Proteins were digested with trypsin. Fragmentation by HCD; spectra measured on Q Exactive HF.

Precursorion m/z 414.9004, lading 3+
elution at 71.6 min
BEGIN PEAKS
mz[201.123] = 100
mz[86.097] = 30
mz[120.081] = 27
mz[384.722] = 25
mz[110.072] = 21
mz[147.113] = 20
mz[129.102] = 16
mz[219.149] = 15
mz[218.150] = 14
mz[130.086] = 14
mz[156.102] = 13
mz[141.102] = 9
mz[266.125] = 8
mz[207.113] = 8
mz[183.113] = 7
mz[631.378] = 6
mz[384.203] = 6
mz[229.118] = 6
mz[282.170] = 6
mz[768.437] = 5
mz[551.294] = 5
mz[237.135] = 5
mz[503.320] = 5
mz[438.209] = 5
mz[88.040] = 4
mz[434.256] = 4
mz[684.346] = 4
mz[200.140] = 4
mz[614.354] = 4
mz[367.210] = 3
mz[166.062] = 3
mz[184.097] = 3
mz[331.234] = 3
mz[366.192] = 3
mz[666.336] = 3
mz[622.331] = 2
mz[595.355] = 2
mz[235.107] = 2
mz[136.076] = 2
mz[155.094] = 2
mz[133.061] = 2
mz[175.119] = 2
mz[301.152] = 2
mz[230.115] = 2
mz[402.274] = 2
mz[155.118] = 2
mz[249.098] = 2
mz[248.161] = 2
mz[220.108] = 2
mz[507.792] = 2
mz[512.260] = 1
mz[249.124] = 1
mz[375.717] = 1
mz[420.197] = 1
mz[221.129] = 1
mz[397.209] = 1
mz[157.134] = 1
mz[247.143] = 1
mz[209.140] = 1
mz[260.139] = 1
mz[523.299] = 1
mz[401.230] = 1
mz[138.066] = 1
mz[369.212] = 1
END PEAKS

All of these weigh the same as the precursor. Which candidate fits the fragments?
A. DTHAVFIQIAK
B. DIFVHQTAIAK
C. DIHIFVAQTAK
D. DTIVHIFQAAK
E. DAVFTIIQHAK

(B)

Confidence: 0.99
Annotated peaks:
m/z 201.123: a2
m/z 86.097: imm L/I
m/z 120.081: imm F
m/z 384.722: y7^2+
m/z 110.072: imm H
m/z 147.113: y1
m/z 129.102: y1-H2O
m/z 219.149: internal FV-CO
m/z 218.150: y2
m/z 130.086: y1-NH3
m/z 266.125: internal HQ
m/z 631.378: y6
m/z 384.203: internal FVH
m/z 229.118: b2
m/z 768.437: y7
m/z 237.135: internal VH
m/z 503.320: y5
m/z 438.209: internal HQTA
m/z 88.040: a1
m/z 434.256: y8^2+
m/z 200.140: y2-H2O
m/z 614.354: y6-NH3
m/z 331.234: y3
m/z 301.152: internal QTA
m/z 230.115: internal QT
m/z 402.274: y4
m/z 507.792: y9^2+
m/z 512.260: internal FVHQ
m/z 375.717: y7-H2O^2+
m/z 247.143: internal FV
m/z 209.140: internal VH-CO